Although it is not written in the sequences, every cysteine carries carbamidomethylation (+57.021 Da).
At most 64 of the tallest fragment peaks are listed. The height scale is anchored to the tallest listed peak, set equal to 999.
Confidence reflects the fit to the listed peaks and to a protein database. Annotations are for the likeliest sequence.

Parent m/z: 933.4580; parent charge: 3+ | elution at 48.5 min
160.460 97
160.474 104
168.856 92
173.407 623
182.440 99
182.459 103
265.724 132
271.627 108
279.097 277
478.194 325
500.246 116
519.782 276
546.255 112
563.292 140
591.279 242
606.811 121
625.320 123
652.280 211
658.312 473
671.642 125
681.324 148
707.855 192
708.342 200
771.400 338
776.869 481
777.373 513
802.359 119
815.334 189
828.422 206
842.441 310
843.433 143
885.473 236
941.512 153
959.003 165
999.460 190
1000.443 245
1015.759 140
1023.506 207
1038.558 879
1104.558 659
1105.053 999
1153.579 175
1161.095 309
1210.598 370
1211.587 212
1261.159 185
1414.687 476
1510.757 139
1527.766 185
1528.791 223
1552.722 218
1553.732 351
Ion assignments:
- 500.25: y4+
- 658.31: y6+
- 771.40: y7+
- 842.44: y8+
- 941.51: y9+
- 1038.56: y10+
- 519.78: y10++
- 1153.58: y11+
- 1210.60: y12+
- 1414.69: y14+
- 707.86: y14++
- 1527.77: y15+
- 828.42: y16++
- 1104.56: y20++
- 1161.10: y21++
- 279.10: b2+
- 478.19: b4+
- 591.28: b5+
- 1510.76: y15-NH3+
- 1105.05: y20++ 13C
Assignment: YDAQIYEFLQLGFGDPVAISAMHGR - firm
Mods: none; Molecular formula: C128H188N32O37S; Calculated monoisotopic mass: 2797.3534 Da; Precursor error: -0.4 ppm; Bond coverage: 14 of 24; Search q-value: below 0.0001; Source protein: GTPase Der (der, A0A0D8FRW3); Protein positions: 127-151; Organism: Ferrimicrobium acidiphilum; Measured neutral mass: 2797.352 Da

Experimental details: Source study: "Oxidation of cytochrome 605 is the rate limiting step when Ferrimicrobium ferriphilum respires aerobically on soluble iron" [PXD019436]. Sample from Ferrimicrobium acidiphilum DSM 19497. Sample conditions: strain: DSM 19497; material: cells. Digested with trypsin. The fragmentation method was HCD, and the measurements were made on Orbitrap Fusion.